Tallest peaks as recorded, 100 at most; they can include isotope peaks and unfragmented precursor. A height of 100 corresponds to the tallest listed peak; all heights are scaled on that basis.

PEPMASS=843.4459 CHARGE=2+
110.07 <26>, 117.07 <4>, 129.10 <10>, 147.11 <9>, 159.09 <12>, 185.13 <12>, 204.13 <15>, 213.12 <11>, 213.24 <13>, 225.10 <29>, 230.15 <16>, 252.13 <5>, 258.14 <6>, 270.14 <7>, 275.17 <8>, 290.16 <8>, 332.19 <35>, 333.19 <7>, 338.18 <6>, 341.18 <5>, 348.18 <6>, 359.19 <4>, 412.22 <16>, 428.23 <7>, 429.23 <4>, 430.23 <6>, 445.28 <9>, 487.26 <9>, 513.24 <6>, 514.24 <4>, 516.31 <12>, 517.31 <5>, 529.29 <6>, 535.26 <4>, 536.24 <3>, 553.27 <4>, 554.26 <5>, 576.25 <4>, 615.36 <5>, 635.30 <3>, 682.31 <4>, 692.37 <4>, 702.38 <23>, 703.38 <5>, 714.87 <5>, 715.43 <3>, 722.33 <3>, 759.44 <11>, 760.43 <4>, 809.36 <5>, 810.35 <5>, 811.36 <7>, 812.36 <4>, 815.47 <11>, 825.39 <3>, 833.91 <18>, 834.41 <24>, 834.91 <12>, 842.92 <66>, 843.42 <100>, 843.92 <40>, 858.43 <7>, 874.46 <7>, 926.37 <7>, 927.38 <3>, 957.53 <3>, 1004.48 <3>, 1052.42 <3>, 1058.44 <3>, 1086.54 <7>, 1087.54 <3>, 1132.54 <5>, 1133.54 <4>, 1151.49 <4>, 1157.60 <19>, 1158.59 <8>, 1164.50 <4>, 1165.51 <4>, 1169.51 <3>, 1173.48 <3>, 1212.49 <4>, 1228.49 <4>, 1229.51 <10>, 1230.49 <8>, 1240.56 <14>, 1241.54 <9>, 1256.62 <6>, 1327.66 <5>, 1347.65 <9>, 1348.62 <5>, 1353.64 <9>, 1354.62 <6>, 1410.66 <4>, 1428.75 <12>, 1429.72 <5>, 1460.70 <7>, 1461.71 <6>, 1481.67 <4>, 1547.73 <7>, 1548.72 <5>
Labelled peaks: 487.26 y4; 615.36 y5; 858.43 y7; 957.53 y8; 1086.54 y9; 1157.60 y10; 1428.75 y13; 714.87 y13++; 258.14 b2; 359.19 b3; 430.23 b4; 529.29 b5; 535.26 y9-NH3++; 341.18 b3-H2O; 412.22 b4-H2O; 117.07 a1; 230.15 a2; 1087.54 y9 isotope; 1158.59 y10 isotope
What it could be:
* [Carbamidomethyl]-SITAVAEVNEKPNTR (confidence 60%)

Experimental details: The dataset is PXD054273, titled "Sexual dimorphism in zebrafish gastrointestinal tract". Derived from Danio rerio. Sample details: material: gastrointestinal tract. Proteins were cut into peptides with trypsin. Mass spectrometer: Q Exactive HF. Fragmentation method: HCD.